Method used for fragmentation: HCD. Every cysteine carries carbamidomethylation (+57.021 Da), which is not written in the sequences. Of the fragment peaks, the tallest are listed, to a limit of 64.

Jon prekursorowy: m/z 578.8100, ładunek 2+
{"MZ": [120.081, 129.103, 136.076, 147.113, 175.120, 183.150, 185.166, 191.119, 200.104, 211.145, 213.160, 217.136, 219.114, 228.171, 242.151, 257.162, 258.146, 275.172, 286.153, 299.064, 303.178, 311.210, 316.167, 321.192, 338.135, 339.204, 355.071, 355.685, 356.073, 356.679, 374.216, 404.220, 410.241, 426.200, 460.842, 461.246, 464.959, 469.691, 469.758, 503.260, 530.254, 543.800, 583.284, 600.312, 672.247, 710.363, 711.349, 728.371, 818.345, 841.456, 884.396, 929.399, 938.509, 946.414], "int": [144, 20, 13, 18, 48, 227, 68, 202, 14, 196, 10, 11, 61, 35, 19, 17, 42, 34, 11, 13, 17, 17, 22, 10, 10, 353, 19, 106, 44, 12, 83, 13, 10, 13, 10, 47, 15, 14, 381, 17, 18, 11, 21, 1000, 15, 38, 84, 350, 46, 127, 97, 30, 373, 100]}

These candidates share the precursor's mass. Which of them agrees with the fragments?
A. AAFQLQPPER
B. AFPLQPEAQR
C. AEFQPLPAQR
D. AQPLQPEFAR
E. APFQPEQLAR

B, peptide AFPLQPEAQR. For the b and y ions, the match counts are 1 for A, 11 for B, 3 for C, 3 for D and 3 for E.

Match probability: 99%
Assigned peaks:
  120.081 imm. F
  175.120 y1
  183.150 internal PL-CO
  191.119 a2
  200.104 internal AQ
  211.145 internal PL
  219.114 b2
  242.151 internal LQ
  286.153 y2-NH3
  303.178 y2
  316.167 b3
  339.204 internal PLQ
  355.685 y6-H2O²⁺
  374.216 y3
  426.200 internal QPEA
  461.246 y8-NH3²⁺
  469.758 y8²⁺
  503.260 y4
  583.284 y5-NH3
  600.312 y5
  710.363 y6-H2O
  711.349 y6-NH3
  728.371 y6
  841.456 y7
  938.509 y8